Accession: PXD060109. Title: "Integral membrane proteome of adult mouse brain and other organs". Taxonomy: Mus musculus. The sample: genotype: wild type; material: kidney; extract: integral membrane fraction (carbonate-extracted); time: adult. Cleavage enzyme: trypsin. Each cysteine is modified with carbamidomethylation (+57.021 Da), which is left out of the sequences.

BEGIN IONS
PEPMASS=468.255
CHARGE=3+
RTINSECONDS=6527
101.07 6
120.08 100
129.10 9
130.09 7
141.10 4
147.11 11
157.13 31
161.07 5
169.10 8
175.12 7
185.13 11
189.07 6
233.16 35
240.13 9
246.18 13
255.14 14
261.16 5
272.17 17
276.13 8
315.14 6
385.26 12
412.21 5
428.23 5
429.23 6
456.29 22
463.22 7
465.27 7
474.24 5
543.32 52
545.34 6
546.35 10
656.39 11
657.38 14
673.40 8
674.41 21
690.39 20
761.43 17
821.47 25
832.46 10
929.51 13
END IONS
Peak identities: 175.12 (y1 +R), 272.17 (y2 +P), 385.26 (y3 +L), 456.29 (y4 +A), 543.32 (y5 +S), 690.39 (y6 +F), 761.43 (y7 +A), 832.46 (y8 +A), 929.51 (y9 +P), 465.27 (y9^2), 185.13 (b2 +AL), 474.24 (b5 +GMT), 255.14 (y2-NH3), 157.13 (a2), 141.10 (int. PA-CO), 161.07 (int. GM-CO), 169.10 (int. PA), 189.07 (int. GM), 240.13 (int. PAA), 120.08 (Imm-F)
ID: ALGMTPAAFSALPR
Posterior probability: 99%
Not ruled out: n/a
Modifications: none
Chemical formula: C63H103N17O17S
Theoretical neutral mass: 1401.7439 Da
Explained intensity: 63%
Bonds covered: 10 of 13
Protein: Villin-1 (Vil1, Q62468)
Location: 801-814
Organism: Mus musculus
Neutral mass: 1401.743 Da